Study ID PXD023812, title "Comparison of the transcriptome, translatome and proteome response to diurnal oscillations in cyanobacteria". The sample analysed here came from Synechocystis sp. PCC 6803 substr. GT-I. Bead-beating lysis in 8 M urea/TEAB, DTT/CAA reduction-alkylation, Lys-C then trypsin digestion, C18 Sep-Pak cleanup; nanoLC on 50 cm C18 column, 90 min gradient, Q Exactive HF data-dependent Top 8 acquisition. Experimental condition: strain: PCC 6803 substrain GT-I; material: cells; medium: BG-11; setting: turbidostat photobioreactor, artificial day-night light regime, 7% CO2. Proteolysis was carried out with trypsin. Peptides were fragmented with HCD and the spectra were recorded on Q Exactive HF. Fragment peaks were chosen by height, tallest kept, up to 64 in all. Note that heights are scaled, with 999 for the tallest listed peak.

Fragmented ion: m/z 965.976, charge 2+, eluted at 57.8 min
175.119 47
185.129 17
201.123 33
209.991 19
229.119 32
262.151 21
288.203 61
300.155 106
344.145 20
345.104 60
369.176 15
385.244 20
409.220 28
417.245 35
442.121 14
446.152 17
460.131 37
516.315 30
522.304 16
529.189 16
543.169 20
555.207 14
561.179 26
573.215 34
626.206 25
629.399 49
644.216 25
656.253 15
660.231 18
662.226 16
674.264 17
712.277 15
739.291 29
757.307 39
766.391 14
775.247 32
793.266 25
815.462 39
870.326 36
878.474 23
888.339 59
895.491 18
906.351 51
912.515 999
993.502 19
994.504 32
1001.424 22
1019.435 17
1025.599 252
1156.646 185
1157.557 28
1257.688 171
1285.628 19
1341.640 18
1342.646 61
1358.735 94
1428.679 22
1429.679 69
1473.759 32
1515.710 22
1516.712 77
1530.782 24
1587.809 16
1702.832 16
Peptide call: IDDGGDTTMLPGELVELR
Est. probability: 0.99
Other contenders: -
Mods: none | Molecular formula: C81H135N21O31S | Matched intensity: 74% | From protein: DNA-directed RNA polymerase subunit beta' (rpoC2, P73334) | Location: 1126-1143 | Order taken from the database: I1-D2, G12-E13
Peak labels:
175.119 47 y1
185.129 17 none
201.123 33 a2
209.991 19 none
229.119 32 b2
262.151 21 none
288.203 61 y2
300.155 106 int. GEL
344.145 20 b3
345.104 60 int. DDGG
369.176 15 none
385.244 20 none
409.220 28 none
417.245 35 y3
442.121 14 none
446.152 17 none
460.131 37 none
516.315 30 y4
522.304 16 none
529.189 16 none
543.169 20 none
555.207 14 b6-H2O
561.179 26 none
573.215 34 b6
626.206 25 none
629.399 49 y5
644.216 25 none
656.253 15 b7-H2O
660.231 18 none
662.226 16 none
674.264 17 b7
712.277 15 none
739.291 29 none
757.307 39 b8-H2O
766.391 14 none
775.247 32 none
793.266 25 none
815.462 39 y7
870.326 36 none
878.474 23 none
888.339 59 b9-H2O
895.491 18 y8-NH3
906.351 51 b9
912.515 999 y8
993.502 19 none
994.504 32 none
1001.424 22 b10-H2O
1019.435 17 b10
1025.599 252 y9
1156.646 185 y10
1157.557 28 none
1257.688 171 y11
1285.628 19 none
1341.640 18 none
1342.646 61 none
1358.735 94 y12
1428.679 22 none
1429.679 69 none
1473.759 32 y13
1515.710 22 none
1516.712 77 none
1530.782 24 y14
1587.809 16 y15
1702.832 16 y16